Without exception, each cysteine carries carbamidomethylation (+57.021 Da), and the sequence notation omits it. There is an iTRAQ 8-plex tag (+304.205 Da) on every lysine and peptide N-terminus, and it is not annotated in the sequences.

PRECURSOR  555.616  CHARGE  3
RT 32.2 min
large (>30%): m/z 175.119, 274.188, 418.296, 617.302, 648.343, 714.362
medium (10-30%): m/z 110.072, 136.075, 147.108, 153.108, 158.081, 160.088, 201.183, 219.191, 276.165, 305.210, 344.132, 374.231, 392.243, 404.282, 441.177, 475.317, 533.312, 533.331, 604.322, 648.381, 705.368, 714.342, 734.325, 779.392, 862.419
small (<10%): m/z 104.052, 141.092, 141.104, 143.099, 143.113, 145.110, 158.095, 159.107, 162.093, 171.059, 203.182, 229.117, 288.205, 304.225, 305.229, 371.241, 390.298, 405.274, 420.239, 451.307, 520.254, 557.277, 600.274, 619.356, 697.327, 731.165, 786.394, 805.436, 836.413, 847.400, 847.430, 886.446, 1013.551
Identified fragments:
b3 648.343
y2 274.188
y6 714.362
y5 617.302
b1 418.296
y1 175.119
b4 779.392
b5-H2O 862.419
int. PPMD 441.177
tag ion 305.210
b2 533.331
y4 520.254
y8 886.446
a1 390.298
y1-NH3 158.095
y6-NH3 697.327
M immonium 104.052
y5-NH3 600.274
Possible peptides:
* IDDMTAPPMDVR 99%
Mods: only the fixed ones | Explained intensity: 52% | Backbone bonds with an ion: 9 of 11 | Protein match: Replication protein A 32 kDa subunit (Rpa2, Q62193) | Protein's organism: Mus musculus | Measured neutral mass: 1663.826 Da | Residues the ladder does not order: T5-A6, M9-D10

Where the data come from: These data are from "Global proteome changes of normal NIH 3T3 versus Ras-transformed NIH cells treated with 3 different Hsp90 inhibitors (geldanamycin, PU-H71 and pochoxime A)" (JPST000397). Species: Mus musculus. Sample details: material: cultured fibroblast cells; time: 24 h treatment; medium: DMEM with 10% fetal bovine serum; mixed in run: normal NIH-3T3 and Ras-transformed NIH-3T3 cells treated with vehicle (DMSO), geldanamycin, PU-H71 or pochoxime A. For digestion, trypsin was used. Instrument = TripleTOF 5600.